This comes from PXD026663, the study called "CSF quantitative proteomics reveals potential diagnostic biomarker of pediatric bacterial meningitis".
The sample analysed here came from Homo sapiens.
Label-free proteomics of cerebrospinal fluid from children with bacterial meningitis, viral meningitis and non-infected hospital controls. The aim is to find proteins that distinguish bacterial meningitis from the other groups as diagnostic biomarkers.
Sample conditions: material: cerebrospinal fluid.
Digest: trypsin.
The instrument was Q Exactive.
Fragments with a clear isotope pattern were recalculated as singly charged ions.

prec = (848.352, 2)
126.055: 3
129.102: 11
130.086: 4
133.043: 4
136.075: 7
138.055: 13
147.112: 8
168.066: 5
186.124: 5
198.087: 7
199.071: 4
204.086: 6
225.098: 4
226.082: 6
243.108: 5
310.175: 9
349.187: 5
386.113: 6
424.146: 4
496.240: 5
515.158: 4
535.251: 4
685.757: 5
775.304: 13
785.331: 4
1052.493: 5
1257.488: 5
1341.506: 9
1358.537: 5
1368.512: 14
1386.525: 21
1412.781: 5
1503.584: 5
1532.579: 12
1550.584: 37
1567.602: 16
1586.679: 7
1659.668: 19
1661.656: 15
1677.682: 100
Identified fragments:
mz,ion
129.102,y(1)-18
130.086,y(1)-17
133.043,immonium C(cam)
136.075,immonium Y
147.112,y(1)
225.098,b(2)-18
226.082,b(2)-17
243.108,b(2)
310.175,y(2)
386.113,b(3)-17
496.240,y(4)
1257.488,b(10)
1358.537,a(11)
1368.512,b(11)-18
1386.525,b(11)
1532.579,b(12)-17
Top candidate: QNC[+57.0215]ELFEQLGEYK + a calcium ion in place of two protons (+37.947 Da) (site open) 40%; alternatively none of these 60%
Measured neutral mass: 1694.689 Da